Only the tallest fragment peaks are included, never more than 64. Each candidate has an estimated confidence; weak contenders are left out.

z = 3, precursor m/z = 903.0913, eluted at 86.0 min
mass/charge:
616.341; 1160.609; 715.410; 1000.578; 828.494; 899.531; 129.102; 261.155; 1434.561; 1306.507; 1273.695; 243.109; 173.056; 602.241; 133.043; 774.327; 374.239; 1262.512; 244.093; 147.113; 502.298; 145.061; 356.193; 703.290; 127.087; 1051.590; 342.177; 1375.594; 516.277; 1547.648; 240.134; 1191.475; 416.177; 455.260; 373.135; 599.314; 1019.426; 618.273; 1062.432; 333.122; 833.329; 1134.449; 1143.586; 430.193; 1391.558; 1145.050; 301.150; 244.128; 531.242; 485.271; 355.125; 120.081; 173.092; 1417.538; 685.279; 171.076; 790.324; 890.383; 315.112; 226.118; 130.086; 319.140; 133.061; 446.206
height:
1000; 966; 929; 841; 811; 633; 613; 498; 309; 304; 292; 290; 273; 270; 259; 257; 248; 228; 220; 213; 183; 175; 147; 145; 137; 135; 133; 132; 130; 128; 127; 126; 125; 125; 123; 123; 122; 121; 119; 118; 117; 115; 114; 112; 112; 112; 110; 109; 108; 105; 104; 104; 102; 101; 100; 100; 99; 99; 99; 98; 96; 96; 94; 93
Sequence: [Carbamyl]-EKDGETSGSQEDQLC[Carbamidomethyl]TALVNQLNK
Confidence: favoured
Fragment annotation: 147.113 -> y1+ | 261.155 -> y2+ | 374.239 -> y3+ | 502.298 -> y4+ | 616.341 -> y5+ | 715.410 -> y6+ | 828.494 -> y7+ | 899.531 -> y8+ | 1000.578 -> y9+ | 1160.609 -> y10+ | 1273.695 -> y11+ | 173.056 -> b1+ | 301.150 -> b2+ | 416.177 -> b3+ | 602.241 -> b5+ | 703.290 -> b6+ | 790.324 -> b7+ | 1062.432 -> b10+ | 1191.475 -> b11+ | 1306.507 -> b12+ | 1434.561 -> b13+ | 1547.648 -> b14+ | 774.327 -> b14++ | 129.102 -> y1-H2O+ | 130.086 -> y1-NH3+ | 244.128 -> y2-NH3+ | 485.271 -> y4-NH3+ | 599.314 -> y5-NH3+ | 1143.586 -> y10-NH3+ | 685.279 -> b6-H2O+ | 1417.538 -> b13-NH3+ | 145.061 -> a1+ | 173.092 -> int(TA) | 243.109 -> int(NQ) | 244.093 -> int(DQ) | 315.112 -> int(C[Carbamidomethyl]TA-H2O) | 333.122 -> int(C[Carbamidomethyl]TA) | 342.177 -> int(VNQ) | 355.125 -> int(QED-H2O) | 356.193 -> int(NQL) | 373.135 -> int(QED) | 430.193 -> int(KDGE) | 446.206 -> int(LC[Carbamidomethyl]TA) | 455.260 -> int(LVNQ) | 133.043 -> immonium C(cam)

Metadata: Protein cleavage by trypsin. MS2 spectra: HCD, acquired on Orbitrap Exploris 480.